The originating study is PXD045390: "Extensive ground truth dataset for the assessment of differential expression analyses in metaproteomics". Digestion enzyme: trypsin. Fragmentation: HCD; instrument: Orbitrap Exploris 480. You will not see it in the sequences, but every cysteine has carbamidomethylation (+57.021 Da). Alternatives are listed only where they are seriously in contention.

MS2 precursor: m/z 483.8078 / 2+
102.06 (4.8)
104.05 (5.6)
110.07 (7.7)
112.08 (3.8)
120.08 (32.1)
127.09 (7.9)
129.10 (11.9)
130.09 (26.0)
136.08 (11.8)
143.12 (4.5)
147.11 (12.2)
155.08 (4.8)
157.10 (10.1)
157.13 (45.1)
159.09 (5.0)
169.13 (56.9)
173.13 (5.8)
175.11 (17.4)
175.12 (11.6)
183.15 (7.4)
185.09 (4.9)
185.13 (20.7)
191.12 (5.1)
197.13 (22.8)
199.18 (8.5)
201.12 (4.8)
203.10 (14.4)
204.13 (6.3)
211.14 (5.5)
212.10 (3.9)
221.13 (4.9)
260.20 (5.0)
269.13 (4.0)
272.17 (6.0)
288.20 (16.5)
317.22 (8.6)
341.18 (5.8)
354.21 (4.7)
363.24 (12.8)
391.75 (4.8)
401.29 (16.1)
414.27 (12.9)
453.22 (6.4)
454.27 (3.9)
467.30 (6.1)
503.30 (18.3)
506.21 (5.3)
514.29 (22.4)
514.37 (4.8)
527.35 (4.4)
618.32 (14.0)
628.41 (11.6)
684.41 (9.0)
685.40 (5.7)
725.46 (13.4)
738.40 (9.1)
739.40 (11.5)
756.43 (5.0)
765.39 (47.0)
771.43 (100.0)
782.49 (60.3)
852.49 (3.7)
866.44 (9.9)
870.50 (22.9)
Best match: ALGPNILIR [0.99]
Precursor mass error: -1.2 ppm
Bond coverage: 7 of 8
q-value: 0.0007
Stretches of unproven order: A1-L2
Interpreted peaks:
175.12  y1
288.20  y2
401.29  y3
514.37  y4
628.41  y5
725.46  y6
363.24  y6(2+)
782.49  y7
391.75  y7(2+)
185.13  b2
157.13  a2
269.13  internal GPN
Looks chimeric with: TTFDWGIK (2+, m/z 484.25): y1 147.11, b2 203.10, y2 260.20, y3 317.22, y4 503.30, y5 618.32, y6 765.39, y7 866.44